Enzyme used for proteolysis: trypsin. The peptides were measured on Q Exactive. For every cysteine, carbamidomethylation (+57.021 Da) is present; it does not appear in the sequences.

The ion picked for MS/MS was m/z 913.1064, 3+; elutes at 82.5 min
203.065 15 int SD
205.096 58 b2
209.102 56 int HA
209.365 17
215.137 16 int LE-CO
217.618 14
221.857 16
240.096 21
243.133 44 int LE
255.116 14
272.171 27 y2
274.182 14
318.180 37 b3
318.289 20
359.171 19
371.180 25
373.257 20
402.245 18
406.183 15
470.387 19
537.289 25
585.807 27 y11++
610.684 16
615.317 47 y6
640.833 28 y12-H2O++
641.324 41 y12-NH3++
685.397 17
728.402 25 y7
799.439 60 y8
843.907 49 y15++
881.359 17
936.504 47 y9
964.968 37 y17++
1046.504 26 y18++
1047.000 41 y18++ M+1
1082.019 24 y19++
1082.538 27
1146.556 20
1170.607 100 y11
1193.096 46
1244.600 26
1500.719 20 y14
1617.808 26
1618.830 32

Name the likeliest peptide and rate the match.
GFLEQAYLEWSDQPHHALGGQTPR [near certain]

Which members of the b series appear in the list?
b2 and b3.